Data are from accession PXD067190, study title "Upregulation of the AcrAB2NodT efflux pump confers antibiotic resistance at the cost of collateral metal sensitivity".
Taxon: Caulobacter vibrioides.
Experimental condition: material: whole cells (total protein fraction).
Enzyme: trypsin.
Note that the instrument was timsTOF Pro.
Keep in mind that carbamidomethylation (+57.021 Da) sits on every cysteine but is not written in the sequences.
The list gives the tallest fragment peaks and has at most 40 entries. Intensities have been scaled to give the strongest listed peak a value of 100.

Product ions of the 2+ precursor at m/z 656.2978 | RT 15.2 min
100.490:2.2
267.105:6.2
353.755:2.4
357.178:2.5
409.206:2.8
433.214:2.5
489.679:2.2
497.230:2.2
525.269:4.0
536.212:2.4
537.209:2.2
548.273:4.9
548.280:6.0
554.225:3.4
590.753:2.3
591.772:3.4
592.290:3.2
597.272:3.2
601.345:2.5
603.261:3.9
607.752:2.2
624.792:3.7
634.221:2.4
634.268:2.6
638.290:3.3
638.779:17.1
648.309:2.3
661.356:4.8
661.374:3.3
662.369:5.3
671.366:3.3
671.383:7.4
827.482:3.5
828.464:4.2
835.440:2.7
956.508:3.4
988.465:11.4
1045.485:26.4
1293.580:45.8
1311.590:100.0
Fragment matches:
- y4, 548.280
- y5 +L, 661.374
- y8 +PDD, 988.465
- y9 +G, 1045.485
- y10++ +H, 591.772
- b2 +EH, 267.105
- b5 +GPD, 536.212
- y3-H2O, 433.214
- precursor, 1311.590
Proposed sequence: EHGPDDLPEFR (prob. 0.99)
PTMs: none; Calculated monoisotopic mass: 1310.5891 Da; Intensity explained: 51%